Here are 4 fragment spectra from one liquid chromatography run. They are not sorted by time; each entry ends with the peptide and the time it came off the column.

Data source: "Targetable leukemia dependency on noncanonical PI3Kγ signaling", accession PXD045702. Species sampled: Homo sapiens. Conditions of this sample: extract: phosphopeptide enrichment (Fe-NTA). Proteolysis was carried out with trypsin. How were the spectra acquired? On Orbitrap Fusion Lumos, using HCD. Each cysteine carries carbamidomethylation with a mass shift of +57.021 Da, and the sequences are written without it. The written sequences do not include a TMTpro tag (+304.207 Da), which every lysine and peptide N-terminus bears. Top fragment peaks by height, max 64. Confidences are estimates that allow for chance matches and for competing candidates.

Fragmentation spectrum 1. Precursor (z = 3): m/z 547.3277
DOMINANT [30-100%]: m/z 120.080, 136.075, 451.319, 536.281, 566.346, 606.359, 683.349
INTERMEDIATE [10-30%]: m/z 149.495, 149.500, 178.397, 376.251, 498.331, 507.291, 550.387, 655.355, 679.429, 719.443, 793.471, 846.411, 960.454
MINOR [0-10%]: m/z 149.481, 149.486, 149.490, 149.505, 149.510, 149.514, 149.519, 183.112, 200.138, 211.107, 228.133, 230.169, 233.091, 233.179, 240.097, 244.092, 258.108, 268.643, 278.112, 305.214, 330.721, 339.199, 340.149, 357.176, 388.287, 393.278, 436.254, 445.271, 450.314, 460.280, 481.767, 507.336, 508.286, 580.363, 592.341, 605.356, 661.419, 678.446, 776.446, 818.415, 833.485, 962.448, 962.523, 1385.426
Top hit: MAVLNEQVK
How sure: confident, 99%
Alternative assignments: none in contention
Fragment annotation:
* 451.32 = y1
* 606.36 = b3
* 719.44 = b4
* 507.29 = b2
* 550.39 = y2
* 833.49 = b5
* 661.42 = y3-NH3
* 305.21 = tag ion
* 678.45 = y3
* 436.25 = b1
* 962.52 = b6
* 357.18 = internal LNE
RT (min): 57.2

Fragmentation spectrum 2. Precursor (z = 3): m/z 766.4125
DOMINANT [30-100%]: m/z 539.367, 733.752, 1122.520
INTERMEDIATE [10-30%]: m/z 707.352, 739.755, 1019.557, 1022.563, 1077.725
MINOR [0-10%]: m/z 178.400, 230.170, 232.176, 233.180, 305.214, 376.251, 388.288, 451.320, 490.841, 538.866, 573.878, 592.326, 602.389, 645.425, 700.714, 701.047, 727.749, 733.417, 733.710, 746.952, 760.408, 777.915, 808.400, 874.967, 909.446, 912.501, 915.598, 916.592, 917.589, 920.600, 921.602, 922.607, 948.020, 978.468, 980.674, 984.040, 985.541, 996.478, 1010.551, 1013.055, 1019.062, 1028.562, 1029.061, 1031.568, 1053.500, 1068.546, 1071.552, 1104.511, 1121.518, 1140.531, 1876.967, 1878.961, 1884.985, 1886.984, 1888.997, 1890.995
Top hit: ASEDTTSGS[Phospho]PPKK
How sure: confident, 99%
Alternative assignments: none in contention
Fragment annotation:
* 733.75 = prec-H3PO4+++
* 539.37 = y4++
* 1122.52 = b9-H3PO4
* 707.35 = b4
* 1077.73 = y4
* 451.32 = y1
* 376.25 = b1
* 980.67 = y3
* 909.45 = b6
* 490.84 = y3++
* 746.95 = y9-H3PO4++
* 305.21 = tag ion
* 592.33 = b3
* 996.48 = b7
* 808.40 = b5
* 1053.50 = b8
* 912.50 = y12-H3PO4++
* 602.39 = y6-H3PO4++
* 760.41 = prec-H2O+++
* 573.88 = y5-H3PO4++
* 874.97 = b12-H3PO4++
* 978.47 = b7-H2O
RT (min): 17.4

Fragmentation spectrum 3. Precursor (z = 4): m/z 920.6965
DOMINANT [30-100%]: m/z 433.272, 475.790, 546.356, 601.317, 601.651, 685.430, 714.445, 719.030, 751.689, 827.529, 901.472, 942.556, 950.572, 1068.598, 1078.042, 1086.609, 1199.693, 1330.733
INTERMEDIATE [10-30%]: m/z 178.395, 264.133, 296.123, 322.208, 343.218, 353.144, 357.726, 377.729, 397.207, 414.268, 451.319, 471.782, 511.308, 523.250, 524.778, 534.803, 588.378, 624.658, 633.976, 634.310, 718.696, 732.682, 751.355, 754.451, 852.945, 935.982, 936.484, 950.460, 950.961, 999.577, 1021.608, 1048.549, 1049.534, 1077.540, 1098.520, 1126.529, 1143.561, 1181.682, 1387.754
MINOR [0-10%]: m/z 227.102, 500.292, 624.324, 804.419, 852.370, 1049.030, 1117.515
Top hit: QLPALDGSLMGPES[Phospho]PPAQEEEAPVS[Phospho]PHK
How sure: confident, 99%
Alternative assignments: none in contention
Fragment annotation:
* 546.36 = b2
* 714.45 = b4
* 1068.60 = b8-H2O
* 901.47 = y14-H3PO4++
* 1086.61 = b8
* 950.57 = y6-H3PO4
* 685.43 = y3
* 1199.69 = b9
* 1330.73 = b10
* 433.27 = b1
* 827.53 = b5
* 475.79 = y6-H3PO4++
* 942.56 = b6
* 451.32 = y1
* 950.96 = y14++ 13C
* 634.31 = y14+++ 13C
* 524.78 = y6++
* 852.95 = y13-H3PO4++
* 343.22 = y3++
* 1387.75 = b11
* 950.46 = y14++
* 397.21 = internal PALD
* 377.73 = y4-H3PO4++
* 1048.55 = y6
* 1181.68 = b9-H2O
* 633.98 = y14+++
* 999.58 = b7
* 523.25 = internal PPAQE
* 588.38 = y2
* 754.45 = y4-H3PO4
* 1126.53 = y18-H3PO4++
* 1021.61 = y7-H3PO4
* 511.31 = y7-H3PO4++
* 804.42 = y12-H3PO4++
* 227.10 = internal PE
RT (min): 95.2

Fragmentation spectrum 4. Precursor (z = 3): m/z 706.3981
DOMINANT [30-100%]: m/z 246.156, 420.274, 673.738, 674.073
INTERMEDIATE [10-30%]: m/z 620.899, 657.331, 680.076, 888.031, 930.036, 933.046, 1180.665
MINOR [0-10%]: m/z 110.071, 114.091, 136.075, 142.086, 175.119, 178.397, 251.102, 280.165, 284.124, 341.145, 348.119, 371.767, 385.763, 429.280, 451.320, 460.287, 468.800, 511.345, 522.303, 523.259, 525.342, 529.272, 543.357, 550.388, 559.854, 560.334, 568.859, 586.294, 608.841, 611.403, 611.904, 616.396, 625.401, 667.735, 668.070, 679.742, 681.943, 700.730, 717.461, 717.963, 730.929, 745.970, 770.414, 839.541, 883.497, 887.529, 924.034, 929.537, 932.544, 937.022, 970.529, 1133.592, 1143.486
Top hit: RVPLS[Phospho]PLSLLAGPADAR
How sure: confident, 99%
Alternative assignments: none in contention
Fragment annotation:
* 420.27 = b5-H3PO4++
* 246.16 = y2
* 673.74 = prec-H3PO4+++
* 1180.67 = y12
* 657.33 = y7
* 586.29 = y6
* 970.53 = y10
* 625.40 = b9-H3PO4++
* 681.94 = b10-H3PO4++
* 770.41 = y8
* 887.53 = b15-H3PO4++
* 717.96 = b11-H3PO4++ 13C
* 568.86 = b8-H3PO4++
* 717.46 = b11-H3PO4++
* 175.12 = y1
* 745.97 = b12-H3PO4++
* 883.50 = y9
* 839.54 = b5-H3PO4
* 525.34 = b7-H3PO4++
* 608.84 = b8-H2O++
* 341.15 = internal GPAD
* 543.36 = b2-NH3
* 529.27 = y5
* 730.93 = b10++
* 468.80 = b6-H3PO4++
* 284.12 = internal PAD
* 385.76 = b4++
RT (min): 120.5